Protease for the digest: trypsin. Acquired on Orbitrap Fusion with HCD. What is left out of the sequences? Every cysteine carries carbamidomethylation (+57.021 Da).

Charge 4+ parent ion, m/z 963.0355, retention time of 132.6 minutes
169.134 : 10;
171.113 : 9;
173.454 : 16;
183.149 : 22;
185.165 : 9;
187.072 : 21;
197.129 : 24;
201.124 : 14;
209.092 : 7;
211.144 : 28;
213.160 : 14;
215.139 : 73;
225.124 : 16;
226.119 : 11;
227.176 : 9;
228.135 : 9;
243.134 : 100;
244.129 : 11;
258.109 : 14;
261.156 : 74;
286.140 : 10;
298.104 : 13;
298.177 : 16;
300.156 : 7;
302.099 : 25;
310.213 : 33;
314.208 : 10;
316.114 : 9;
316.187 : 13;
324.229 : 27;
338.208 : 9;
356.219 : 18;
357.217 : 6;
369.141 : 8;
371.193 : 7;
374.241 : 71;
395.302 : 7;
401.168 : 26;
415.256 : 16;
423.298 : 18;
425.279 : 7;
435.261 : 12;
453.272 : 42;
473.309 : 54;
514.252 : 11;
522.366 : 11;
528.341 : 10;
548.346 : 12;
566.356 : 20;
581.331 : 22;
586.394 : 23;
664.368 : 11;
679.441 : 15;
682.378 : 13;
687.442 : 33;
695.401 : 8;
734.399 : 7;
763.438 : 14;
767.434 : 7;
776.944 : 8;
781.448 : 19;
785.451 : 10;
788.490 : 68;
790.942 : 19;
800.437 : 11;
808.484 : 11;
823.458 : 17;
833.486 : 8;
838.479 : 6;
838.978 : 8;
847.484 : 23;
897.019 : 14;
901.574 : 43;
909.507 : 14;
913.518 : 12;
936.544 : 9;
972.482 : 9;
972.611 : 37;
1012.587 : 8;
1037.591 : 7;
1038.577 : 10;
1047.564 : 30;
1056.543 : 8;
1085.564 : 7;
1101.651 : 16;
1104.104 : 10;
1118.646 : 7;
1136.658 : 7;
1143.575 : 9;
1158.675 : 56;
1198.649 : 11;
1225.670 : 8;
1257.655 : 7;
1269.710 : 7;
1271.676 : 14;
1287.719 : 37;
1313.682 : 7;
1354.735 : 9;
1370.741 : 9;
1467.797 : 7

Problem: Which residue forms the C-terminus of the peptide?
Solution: That is lysine (K).

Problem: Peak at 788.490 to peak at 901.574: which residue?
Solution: A residue mass of 113.084, that of leucine or isoleucine (L/I), matches the observed gap of 113.084.

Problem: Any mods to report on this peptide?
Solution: Yep: oxidation on M12.

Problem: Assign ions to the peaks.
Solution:
261.156 → y2
374.241 → y3
473.309 → y4
586.394 → y5
687.442 → y6
788.490 → y7
901.574 → y8
972.611 → y9
1101.651 → y10
1158.675 → y11
1287.719 → y12
243.134 → b2
356.219 → b3
453.272 → b4
566.356 → b5
679.441 → b6
808.484 → b7
936.544 → b8
1037.591 → b9
1136.658 → b10
244.129 → y2-NH3
357.217 → y3-NH3
1269.710 → y12-H2O
225.124 → b2-H2O
338.208 → b3-H2O
435.261 → b4-H2O
548.346 → b5-H2O
1118.646 → b10-H2O
215.139 → a2
425.279 → a4
169.134 → internal PV-CO
171.113 → internal VA
183.149 → internal LP-CO
185.165 → internal VL-CO
187.072 → internal AD
197.129 → internal PV
201.124 → internal TV
211.144 → internal LP
213.160 → internal VL
227.176 → internal LL
228.135 → internal VQ
258.109 → internal EQ
286.140 → internal VAD
298.104 → internal EGE-H2O
298.177 → internal LTT-H2O
300.156 → internal IEG
302.099 → internal ADD
310.213 → internal PVL
314.208 → internal TLV
316.114 → internal EGE
316.187 → internal LTT
324.229 → internal LLP
371.193 → internal LEQ
401.168 → internal VADD
415.256 → internal TTLV
423.298 → internal PVLI
522.366 → internal PVLIV
581.331 → internal PLLEQ
682.378 → internal PLLEQT

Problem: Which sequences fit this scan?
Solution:
1. ELLPLLEQTVQM[Oxidation]SKPVLIVADDIEGEALTTLVINK (confidence 99%)

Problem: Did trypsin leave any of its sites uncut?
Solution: There are none.

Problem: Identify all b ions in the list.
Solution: b2, b3, b4, b5, b6, b7, b8, b9 and b10.